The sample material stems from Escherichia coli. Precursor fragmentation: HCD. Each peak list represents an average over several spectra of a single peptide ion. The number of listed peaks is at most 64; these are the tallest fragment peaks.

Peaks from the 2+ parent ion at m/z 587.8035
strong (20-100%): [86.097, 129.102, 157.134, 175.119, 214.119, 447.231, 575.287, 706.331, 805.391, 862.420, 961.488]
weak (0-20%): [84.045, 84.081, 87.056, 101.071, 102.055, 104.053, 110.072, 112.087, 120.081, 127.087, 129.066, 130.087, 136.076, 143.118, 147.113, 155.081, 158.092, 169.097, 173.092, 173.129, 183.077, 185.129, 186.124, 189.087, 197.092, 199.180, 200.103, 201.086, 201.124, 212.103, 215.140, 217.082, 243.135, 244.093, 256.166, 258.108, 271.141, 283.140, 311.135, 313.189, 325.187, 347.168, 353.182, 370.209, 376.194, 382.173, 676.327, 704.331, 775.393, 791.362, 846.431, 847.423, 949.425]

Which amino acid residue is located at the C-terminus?
R = arginine.

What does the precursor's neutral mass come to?
Subtract 1.00728 from the m/z and multiply the result by 2: 1173.592 Da.

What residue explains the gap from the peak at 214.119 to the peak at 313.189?
gap=99.070; residue=valine (V); residue mass=99.068

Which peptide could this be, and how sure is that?
VNVGVMQAGSGR, 99%

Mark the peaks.
m/z 84.05: Q-NH3 immonium
m/z 87.06: N immonium
m/z 101.07: Q immonium
m/z 104.05: M immonium
m/z 112.09: R-NH3 immonium
m/z 129.07: int(AG)
m/z 158.09: y1-NH3
m/z 175.12: y1
m/z 186.12: a2
m/z 197.09: b2-NH3
m/z 200.10: int(QA)
m/z 214.12: b2
m/z 256.17: int(VGV)
m/z 271.14: int(NVG)
m/z 313.19: b3
m/z 353.18: b4-NH3
m/z 370.21: b4
m/z 376.19: y4
m/z 447.23: y5
m/z 575.29: y6
m/z 706.33: y7
m/z 805.39: y8
m/z 862.42: y9
m/z 961.49: y10

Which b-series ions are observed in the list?
b2, b3 and b4.

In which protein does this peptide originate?
p-aminobenzoyl-glutamate hydrolase subunit A (abgA, P77357), residues 276 to 287.

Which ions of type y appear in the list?
y1, y4, y5, y6, y7, y8, y9 and y10.

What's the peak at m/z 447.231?
The identity of the m/z 447.231 peak is y5: the last 5 residues (AGSGR), charge 1+.